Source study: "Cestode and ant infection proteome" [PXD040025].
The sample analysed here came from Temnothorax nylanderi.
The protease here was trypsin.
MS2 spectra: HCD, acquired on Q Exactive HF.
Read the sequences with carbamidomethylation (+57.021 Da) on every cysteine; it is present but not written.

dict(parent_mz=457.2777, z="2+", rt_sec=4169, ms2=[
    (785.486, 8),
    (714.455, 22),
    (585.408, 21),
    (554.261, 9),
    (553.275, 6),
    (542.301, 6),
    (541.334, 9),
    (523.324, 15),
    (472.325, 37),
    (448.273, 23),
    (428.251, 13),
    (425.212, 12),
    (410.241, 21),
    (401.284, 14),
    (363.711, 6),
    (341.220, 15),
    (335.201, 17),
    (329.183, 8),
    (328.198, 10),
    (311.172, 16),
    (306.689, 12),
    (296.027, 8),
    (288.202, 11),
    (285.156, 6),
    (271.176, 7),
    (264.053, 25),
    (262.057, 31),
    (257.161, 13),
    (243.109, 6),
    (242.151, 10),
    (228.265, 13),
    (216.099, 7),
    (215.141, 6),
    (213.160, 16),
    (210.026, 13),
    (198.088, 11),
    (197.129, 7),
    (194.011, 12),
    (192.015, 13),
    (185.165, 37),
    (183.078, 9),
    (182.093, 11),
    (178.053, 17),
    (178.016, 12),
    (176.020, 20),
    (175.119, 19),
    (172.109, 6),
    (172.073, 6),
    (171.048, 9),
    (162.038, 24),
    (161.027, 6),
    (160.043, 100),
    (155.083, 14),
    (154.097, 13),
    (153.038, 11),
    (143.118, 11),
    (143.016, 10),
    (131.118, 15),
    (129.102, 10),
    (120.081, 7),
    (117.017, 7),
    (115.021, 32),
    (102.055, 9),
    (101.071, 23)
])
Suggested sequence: QAEIALLR, 50%; else QAELALLR, 50%
Measured neutral mass: 912.541 Da
Marked peaks under the best match: 175.119 y1; 288.202 y2; 401.284 y3; 472.325 y4; 585.408 y5; 714.455 y6; 785.486 y7; 271.176 y2-NH3; 182.093 b2-H2O; 183.078 b2-NH3; 101.071 a1; 172.109 a2; 448.273 precursor-H2O(2+); 102.055 imm(E)